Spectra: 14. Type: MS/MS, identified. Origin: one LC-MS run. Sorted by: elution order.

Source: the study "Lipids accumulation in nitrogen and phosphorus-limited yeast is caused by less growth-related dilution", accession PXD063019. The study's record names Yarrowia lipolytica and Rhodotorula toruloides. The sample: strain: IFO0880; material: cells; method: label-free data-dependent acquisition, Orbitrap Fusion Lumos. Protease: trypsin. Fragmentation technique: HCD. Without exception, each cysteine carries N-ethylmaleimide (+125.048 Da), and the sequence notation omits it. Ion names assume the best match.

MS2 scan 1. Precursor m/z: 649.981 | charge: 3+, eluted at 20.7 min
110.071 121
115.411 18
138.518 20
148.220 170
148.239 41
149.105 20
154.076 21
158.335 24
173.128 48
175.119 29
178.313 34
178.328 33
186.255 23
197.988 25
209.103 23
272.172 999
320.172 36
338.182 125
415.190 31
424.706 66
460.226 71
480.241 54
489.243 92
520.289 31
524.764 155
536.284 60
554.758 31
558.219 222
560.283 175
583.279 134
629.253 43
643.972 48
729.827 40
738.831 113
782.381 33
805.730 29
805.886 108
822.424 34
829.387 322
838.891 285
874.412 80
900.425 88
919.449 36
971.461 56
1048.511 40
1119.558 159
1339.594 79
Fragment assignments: H immonium at 110.071; a2 at 173.128; y1 at 175.119; internal HA at 209.103; y2 at 272.172; b3-H2O at 320.172; b3 at 338.182; y8++ at 415.190; b9-H2O++ at 480.241; b9++ at 489.243; b5-H2O at 520.289; b10++ at 524.764; y11++ at 554.758; internal PGSSND at 558.219; b11++ at 560.283; y17+++ at 583.279; p-H2O+++ at 643.972; y16++ at 805.886; b8-H2O at 822.424; y8 at 829.387; b17++ at 838.891; y17++ at 874.412; y9 at 900.425; y10 at 971.461; b10 at 1048.511; b11 at 1119.558
Suggested sequence: SLHSLNSTHAAPGSSNDPR
Match probability: 90%

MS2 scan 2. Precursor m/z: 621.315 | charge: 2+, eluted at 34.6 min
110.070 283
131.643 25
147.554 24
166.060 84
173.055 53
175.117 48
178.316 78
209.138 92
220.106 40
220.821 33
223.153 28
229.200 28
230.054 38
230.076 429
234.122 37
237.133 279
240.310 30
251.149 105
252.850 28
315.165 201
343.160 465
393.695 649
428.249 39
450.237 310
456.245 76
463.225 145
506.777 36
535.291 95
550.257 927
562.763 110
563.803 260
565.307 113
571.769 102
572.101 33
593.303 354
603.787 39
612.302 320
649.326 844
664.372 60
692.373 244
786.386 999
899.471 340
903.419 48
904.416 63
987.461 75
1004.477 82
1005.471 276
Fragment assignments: H immonium at 110.070; b2 at 173.055; y1 at 175.117; internal HV-CO at 209.138; internal LH-CO at 223.153; b3 at 230.076; internal HV at 237.133; internal LH at 251.149; a4 at 315.165; b4 at 343.160; y8++ at 393.695; a5 at 428.249; y9++ at 450.237; b5 at 456.245; y5 at 463.225; y10++ at 506.777; y11++ at 535.291; y6 at 550.257; y12++ at 563.803; a6 at 565.307; b6 at 593.303; p-H2O++ at 612.302; y7 at 649.326; a7 at 664.372; b7 at 692.373; y8 at 786.386; y9 at 899.471
Suggested sequence: DGGLLHVSGSGSR
Match probability: 99%

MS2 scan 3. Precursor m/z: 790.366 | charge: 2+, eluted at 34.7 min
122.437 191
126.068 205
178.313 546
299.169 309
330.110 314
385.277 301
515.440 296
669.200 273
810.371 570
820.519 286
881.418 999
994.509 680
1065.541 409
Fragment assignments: b2 at 330.110; y7 at 810.371; y8 at 881.418; y9 at 994.509; y10 at 1065.541
Suggested sequence: TCNAALAAQQQQHA
Match probability: 90%

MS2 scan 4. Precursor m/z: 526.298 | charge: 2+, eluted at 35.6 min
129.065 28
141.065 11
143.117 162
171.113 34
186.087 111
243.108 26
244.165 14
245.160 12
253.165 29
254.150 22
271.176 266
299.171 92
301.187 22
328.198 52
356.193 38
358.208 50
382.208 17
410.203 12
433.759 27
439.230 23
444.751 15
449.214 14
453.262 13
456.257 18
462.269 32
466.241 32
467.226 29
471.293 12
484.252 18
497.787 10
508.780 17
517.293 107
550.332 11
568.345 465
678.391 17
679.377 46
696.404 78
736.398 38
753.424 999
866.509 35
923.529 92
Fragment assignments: b2 at 129.065; internal GI-CO at 143.117; internal GI at 171.113; b3 at 186.087; y2 at 244.165; a4 at 271.176; b4 at 299.171; y3 at 301.187; a5 at 328.198; b5 at 356.193; y4 at 358.208; y9++ at 433.759; a6 at 456.257; y10++ at 462.269; b6-H2O at 466.241; b6-NH3 at 467.226; y5 at 471.293; b6 at 484.252; y11++ at 497.787; p-H2O++ at 517.293; y6 at 568.345; y7-NH3 at 679.377; y7 at 696.404; y8-NH3 at 736.398; y8 at 753.424; y9 at 866.509; y10 at 923.529
Suggested sequence: GAGIGQPLGGPK
Match probability: 99%

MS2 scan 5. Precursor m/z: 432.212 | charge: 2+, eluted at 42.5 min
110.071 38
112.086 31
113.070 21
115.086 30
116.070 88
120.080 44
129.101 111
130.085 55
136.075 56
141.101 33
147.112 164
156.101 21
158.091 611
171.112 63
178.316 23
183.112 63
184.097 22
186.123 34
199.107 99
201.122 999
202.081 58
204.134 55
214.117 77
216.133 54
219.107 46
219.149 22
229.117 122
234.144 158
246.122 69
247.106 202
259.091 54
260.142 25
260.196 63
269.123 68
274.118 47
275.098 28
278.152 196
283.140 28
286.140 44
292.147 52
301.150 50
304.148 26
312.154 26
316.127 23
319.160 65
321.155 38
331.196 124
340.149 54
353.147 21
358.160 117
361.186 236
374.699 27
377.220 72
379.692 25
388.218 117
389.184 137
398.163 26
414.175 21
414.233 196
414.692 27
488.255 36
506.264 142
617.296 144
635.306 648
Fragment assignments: y1-H2O at 129.101; y1-NH3 at 130.085; y1 at 147.112; a2 at 201.122; b2 at 229.117; internal EE at 259.091; y2-H2O at 260.142; y2 at 278.152; b3-H2O at 340.149; b3 at 358.160; y6++ at 374.699; y3 at 377.220; y4-H2O at 488.255; y4 at 506.264; y5-H2O at 617.296; y5 at 635.306
Suggested sequence: DLEEVMK
Match probability: 99%

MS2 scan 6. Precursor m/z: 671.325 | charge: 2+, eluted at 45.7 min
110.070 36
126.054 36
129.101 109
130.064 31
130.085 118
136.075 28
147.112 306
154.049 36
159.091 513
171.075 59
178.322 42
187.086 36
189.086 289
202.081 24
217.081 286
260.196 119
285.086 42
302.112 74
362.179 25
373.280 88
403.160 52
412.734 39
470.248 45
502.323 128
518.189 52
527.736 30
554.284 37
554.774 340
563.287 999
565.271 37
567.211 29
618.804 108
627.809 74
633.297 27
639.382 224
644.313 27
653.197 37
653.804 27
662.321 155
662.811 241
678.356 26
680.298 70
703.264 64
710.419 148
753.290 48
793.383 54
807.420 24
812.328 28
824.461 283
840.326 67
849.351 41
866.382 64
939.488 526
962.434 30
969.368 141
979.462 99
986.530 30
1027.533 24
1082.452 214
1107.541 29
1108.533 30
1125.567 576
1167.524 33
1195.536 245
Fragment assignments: H immonium at 110.070; y1-H2O at 129.101; y1-NH3 at 130.085; y1 at 147.112; W immonium at 159.091; a2 at 189.086; b2 at 217.081; y2 at 260.196; internal WD at 302.112; y3 at 373.280; b3 at 403.160; y7++ at 412.734; y8++ at 470.248; y4 at 502.323; b4 at 518.189; y9-H2O++ at 554.284; y9-NH3++ at 554.774; y9++ at 563.287; y10-H2O++ at 618.804; y10++ at 627.809; y5 at 639.382; p-H2O++ at 662.321; p-NH3++ at 662.811; b6 at 703.264; y6 at 710.419; a7 at 812.328; y7 at 824.461; b7 at 840.326; y8 at 939.488; b8 at 969.368; b9 at 1082.452; y9-NH3 at 1108.533; y9 at 1125.567; b10 at 1195.536
Suggested sequence: SEWDNAHELIK
Match probability: 99%

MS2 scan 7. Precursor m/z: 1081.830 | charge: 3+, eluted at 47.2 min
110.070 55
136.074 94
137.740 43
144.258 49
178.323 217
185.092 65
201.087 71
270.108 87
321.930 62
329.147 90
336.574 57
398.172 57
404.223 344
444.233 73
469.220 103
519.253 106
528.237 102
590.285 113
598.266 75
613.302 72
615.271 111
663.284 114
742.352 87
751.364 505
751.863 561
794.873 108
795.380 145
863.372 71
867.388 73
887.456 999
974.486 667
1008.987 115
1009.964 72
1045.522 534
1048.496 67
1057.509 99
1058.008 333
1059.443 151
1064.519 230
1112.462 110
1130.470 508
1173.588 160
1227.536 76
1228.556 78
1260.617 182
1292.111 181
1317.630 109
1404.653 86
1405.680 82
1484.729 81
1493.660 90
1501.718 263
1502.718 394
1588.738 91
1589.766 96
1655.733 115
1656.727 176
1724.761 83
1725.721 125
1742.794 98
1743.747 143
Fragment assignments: H immonium at 110.070; Y immonium at 136.074; internal SP at 185.092; b2 at 201.087; b3-H2O at 270.108; internal SPSG at 329.147; y4 at 404.223; y9++ at 444.233; internal PYHA at 469.220; y5 at 519.253; internal PSGSQA at 528.237; y6 at 590.285; y16-H2O++ at 742.352; y16++ at 751.364; y16++ isotope at 751.863; y17++ at 794.873; y17++ isotope at 795.380; y9 at 887.456; y10 at 974.486; y21++ at 1008.987; y11 at 1045.522; y22-H2O++ at 1048.496; y22++ at 1057.509; b10 at 1059.443; b11-H2O at 1112.462; b11 at 1130.470; y12 at 1173.588; b12 at 1227.536; y13 at 1260.617; y14 at 1317.630; y15 at 1404.653; y16 at 1501.718; y16 isotope at 1502.718; y17 at 1588.738; b16 at 1655.733; b16 isotope at 1656.727; b17-H2O at 1724.761
Suggested sequence: EASSSAEPYHAPPPAYSPSGSQASPSLADAASR
Match probability: 99%

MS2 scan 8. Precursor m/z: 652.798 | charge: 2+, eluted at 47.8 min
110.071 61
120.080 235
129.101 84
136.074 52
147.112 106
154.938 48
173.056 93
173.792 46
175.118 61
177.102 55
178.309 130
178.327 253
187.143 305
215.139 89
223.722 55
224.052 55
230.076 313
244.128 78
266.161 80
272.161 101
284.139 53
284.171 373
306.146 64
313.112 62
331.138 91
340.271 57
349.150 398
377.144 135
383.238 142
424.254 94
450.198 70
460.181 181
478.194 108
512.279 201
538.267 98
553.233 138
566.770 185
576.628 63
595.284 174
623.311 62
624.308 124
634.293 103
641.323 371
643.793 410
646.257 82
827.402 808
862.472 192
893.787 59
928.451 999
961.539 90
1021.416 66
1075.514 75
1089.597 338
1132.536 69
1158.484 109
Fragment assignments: H immonium at 110.071; F immonium at 120.080; y1-H2O at 129.101; y1 at 147.112; b2 at 173.056; b3 at 230.076; y2-H2O at 266.161; y2 at 284.171; internal GFT at 306.146; a4 at 349.150; b4 at 377.144; y3 at 383.238; a5 at 450.198; b5-H2O at 460.181; b5 at 478.194; y4 at 512.279; y8++ at 538.267; y9++ at 566.770; y10++ at 595.284; y5-H2O at 623.311; y5 at 641.323; p-H2O++ at 643.793; b6-H2O at 646.257; y6 at 827.402; y7 at 928.451; b9 at 1021.416; y8 at 1075.514; y9 at 1132.536; b10 at 1158.484
Suggested sequence: DGGFTWEEVHK
Match probability: 99%

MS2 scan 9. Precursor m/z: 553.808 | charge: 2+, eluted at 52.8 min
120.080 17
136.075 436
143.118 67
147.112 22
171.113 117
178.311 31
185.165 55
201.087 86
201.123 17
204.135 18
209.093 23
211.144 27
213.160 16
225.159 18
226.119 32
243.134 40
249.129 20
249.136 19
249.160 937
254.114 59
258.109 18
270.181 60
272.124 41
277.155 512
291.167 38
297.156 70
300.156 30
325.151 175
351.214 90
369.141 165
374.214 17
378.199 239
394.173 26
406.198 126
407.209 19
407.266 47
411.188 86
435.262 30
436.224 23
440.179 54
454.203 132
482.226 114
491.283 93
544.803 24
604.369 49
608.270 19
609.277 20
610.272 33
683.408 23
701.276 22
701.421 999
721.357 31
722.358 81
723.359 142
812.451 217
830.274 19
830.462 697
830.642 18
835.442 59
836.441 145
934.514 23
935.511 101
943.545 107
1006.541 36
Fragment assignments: Y immonium at 136.075; y1 at 147.112; internal IS at 201.123; y2 at 204.135; internal PL at 211.144; internal LE at 243.134; a2 at 249.160; b2 at 277.155; y3 at 291.167; y7++ at 351.214; y4 at 378.199; b3 at 406.198; y5 at 491.283; p-H2O++ at 544.803; y6 at 604.369; y7-H2O at 683.408; y7 at 701.421; y8-H2O at 812.451; y8 at 830.462; y9 at 943.545
Suggested sequence: YLEPLISSGK
Match probability: 99%

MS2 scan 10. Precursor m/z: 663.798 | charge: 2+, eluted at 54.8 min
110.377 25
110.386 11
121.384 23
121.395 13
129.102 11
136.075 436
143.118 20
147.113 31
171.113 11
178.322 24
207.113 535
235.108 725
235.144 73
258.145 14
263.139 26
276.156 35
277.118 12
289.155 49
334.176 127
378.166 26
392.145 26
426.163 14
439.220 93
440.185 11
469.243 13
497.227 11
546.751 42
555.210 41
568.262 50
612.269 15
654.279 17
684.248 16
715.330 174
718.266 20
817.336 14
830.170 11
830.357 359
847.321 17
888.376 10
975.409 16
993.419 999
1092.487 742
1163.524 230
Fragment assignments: y1-H2O at 129.102; Y immonium at 136.075; internal AV-CO at 143.118; y1 at 147.113; internal AV at 171.113; a2 at 207.113; b2 at 235.108; internal VY-CO at 235.144; y2-H2O at 258.145; internal VY at 263.139; y2 at 276.156; internal FE at 277.118; b3 at 334.176; internal VYD at 378.166; internal DFE at 392.145; internal YDF at 426.163; y3 at 439.220; internal FEY at 440.185; y8++ at 546.751; internal YDFE at 555.210; y4 at 568.262; b5 at 612.269; y5 at 715.330; y6 at 830.357; b7 at 888.376; y7-H2O at 975.409; y7 at 993.419; y8 at 1092.487; y9 at 1163.524
Suggested sequence: YAVYDFEYEK
Match probability: 99%

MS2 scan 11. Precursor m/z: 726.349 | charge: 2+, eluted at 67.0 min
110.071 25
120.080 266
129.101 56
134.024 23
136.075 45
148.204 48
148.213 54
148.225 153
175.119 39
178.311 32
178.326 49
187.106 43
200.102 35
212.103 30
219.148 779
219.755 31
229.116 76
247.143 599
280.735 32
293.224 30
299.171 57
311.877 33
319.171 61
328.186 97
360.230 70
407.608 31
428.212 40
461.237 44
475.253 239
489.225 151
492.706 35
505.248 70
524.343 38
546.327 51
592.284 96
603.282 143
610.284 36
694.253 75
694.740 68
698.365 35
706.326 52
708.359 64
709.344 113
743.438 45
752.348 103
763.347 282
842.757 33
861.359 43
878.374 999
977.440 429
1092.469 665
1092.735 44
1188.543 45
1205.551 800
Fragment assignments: F immonium at 120.080; y1 at 175.119; a2 at 219.148; internal LD at 229.116; b2 at 247.143; y3 at 319.171; internal VLD at 328.186; b3 at 360.230; b4 at 475.253; y9++ at 489.225; y4 at 505.248; y5 at 592.284; y11++ at 603.282; y6 at 706.326; y7 at 763.347; y8-NH3 at 861.359; y8 at 878.374; y9 at 977.440; y10 at 1092.469; y11 at 1205.551
Suggested sequence: FVLDVDGNSWSGR
Match probability: 99%

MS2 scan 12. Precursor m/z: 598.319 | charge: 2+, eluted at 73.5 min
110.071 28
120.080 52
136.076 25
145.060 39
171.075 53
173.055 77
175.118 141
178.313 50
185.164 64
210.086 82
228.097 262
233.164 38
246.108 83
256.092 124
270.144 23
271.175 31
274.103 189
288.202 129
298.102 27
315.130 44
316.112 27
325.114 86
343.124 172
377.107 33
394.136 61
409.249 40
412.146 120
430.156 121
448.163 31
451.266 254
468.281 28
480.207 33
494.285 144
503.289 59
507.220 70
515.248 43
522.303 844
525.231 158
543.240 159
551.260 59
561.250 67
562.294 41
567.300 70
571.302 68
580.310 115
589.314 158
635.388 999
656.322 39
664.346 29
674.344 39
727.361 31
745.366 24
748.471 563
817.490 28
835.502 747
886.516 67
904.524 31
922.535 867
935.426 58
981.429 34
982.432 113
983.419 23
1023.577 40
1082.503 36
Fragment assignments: Y immonium at 136.076; a2 at 145.060; b2 at 173.055; y1 at 175.118; a3 at 246.108; b3-H2O at 256.092; y2-NH3 at 271.175; b3 at 274.103; y2 at 288.202; b4-H2O at 343.124; y7-H2O++ at 409.249; b5-H2O at 430.156; b5 at 448.163; y3 at 451.266; y9-H2O++ at 503.289; y4 at 522.303; b6-H2O at 543.240; b6 at 561.250; p-H2O++ at 589.314; y5 at 635.388; b7-H2O at 656.322; b8-H2O at 727.361; b8 at 745.366; y6 at 748.471; y7-H2O at 817.490; y7 at 835.502; y8-H2O at 904.524; y8 at 922.535; y9 at 1023.577
Suggested sequence: DGTSSLIAYLR
Match probability: 99%

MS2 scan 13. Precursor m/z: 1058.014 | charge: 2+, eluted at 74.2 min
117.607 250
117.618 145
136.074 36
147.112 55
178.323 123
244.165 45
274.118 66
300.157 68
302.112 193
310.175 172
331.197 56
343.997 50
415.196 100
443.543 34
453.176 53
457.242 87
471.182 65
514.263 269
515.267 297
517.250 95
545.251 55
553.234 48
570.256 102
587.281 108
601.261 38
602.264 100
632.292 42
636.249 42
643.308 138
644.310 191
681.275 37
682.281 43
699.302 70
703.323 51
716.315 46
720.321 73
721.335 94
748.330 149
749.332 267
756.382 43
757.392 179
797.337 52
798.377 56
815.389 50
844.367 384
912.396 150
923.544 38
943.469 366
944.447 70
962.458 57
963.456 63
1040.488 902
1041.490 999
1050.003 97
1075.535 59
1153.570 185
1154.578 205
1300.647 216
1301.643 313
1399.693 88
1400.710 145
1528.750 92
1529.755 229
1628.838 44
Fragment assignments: y1 at 147.112; y2 at 244.165; y3 at 331.197; b5-NH3 at 471.182; b6-NH3 at 570.256; b6 at 587.281; y6 at 632.292; b7 at 716.315; b8 at 815.389; y8 at 844.367; b9-H2O at 944.447; b9 at 962.458; b9 isotope at 963.456; y10 at 1040.488; y10 isotope at 1041.490; b10 at 1075.535; y11 at 1153.570; b11-H2O at 1154.578; y12 at 1300.647; y12 isotope at 1301.643; y13 at 1399.693; y14 at 1528.750
Suggested sequence: STANNVEVFIPVPDDADSPK
Match probability: 99%

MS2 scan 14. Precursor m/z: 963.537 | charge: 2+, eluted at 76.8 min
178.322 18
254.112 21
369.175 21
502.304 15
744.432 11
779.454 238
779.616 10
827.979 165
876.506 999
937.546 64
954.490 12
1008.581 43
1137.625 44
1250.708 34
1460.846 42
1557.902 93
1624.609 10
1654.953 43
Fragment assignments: b3-H2O at 254.112; b4 at 369.175; internal PPPPI at 502.304; y15++ at 779.454; y16++ at 827.979; y17++ at 876.506; y9 at 937.546; y10 at 1008.581; y11 at 1137.625; y12 at 1250.708; y14 at 1460.846; y15 at 1557.902; y16 at 1654.953
Suggested sequence: SSPPPPILEAPSTPILGPR
Match probability: 90%